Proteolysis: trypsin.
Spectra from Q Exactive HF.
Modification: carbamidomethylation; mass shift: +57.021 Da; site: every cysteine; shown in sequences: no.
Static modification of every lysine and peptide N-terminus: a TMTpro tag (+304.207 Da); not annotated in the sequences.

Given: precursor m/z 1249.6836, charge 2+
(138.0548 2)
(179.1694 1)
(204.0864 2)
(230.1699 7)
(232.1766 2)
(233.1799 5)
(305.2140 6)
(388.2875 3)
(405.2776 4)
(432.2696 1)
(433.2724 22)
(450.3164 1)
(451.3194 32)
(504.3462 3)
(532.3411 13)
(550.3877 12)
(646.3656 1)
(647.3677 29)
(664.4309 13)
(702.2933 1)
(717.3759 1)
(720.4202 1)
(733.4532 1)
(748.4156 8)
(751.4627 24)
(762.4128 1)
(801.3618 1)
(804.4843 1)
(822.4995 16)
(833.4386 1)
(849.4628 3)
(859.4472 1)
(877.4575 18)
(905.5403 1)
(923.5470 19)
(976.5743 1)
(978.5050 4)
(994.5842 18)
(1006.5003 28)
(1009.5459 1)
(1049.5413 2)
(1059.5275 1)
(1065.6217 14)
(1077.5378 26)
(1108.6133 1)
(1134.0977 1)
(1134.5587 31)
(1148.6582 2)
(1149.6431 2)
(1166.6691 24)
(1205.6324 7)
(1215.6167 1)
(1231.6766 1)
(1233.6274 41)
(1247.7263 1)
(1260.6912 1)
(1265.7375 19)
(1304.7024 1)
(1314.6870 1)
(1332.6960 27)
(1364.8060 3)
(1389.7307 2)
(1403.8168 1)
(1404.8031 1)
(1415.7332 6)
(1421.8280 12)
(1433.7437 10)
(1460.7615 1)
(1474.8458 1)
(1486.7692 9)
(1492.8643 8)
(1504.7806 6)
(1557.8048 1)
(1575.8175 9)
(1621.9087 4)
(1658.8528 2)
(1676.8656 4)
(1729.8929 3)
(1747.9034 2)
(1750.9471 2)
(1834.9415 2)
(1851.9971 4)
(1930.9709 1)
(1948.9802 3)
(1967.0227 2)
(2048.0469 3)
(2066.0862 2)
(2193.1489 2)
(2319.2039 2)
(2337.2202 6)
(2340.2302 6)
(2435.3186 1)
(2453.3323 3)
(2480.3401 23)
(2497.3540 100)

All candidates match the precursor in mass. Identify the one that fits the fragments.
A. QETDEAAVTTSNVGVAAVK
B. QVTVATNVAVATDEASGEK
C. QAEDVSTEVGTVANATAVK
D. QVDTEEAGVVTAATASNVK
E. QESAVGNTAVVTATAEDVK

It's D: QVDTEEAGVVTAATASNVK. b and y ions with a match: 6 for A, 6 for B, 6 for C, 36 for D and 6 for E.

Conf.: 99%
Peak annotations:
305.2140	intact tag
405.2776	a(1)
433.2724	b(1)
451.3194	y(1)
504.3462	a(2)
532.3411	b(2)
550.3877	y(2)
647.3677	b(3)
664.4309	y(3)
720.4202	a(4)
733.4532	y(4)-H2O
748.4156	b(4)
751.4627	y(4)
804.4843	y(5)-H2O
822.4995	y(5)
849.4628	a(5)
859.4472	b(5)-H2O
877.4575	b(5)
905.5403	y(6)-H2O
923.5470	y(6)
976.5743	y(7)-H2O
978.5050	a(6)
994.5842	y(7)
1006.5003	b(6)
1049.5413	a(7)
1059.5275	b(7)-H2O
1065.6217	y(8)
1077.5378	b(7)
1134.5587	b(8)
1148.6582	y(9)-H2O
1149.6431	y(9)-NH3
1166.6691	y(9)
1205.6324	a(9)
1215.6167	b(9)-H2O
1233.6274	b(9)
1247.7263	y(10)-H2O
1265.7375	y(10)
1304.7024	a(10)
1314.6870	b(10)-H2O
1332.6960	b(10)
1364.8060	y(11)
1403.8168	y(12)-H2O
1404.8031	y(12)-NH3
1415.7332	b(11)-H2O
1421.8280	y(12)
1433.7437	b(11)
1474.8458	y(13)-H2O
1486.7692	b(12)-H2O
1492.8643	y(13)
1504.7806	b(12)
1557.8048	b(13)-H2O
1575.8175	b(13)
1621.9087	y(14)
1658.8528	b(14)-H2O
1676.8656	b(14)
1729.8929	b(15)-H2O
1747.9034	b(15)
1750.9471	y(15)
1834.9415	b(16)
1851.9971	y(16)
1930.9709	b(17)-H2O
1948.9802	b(17)
1967.0227	y(17)
2048.0469	b(18)
2066.0862	y(18)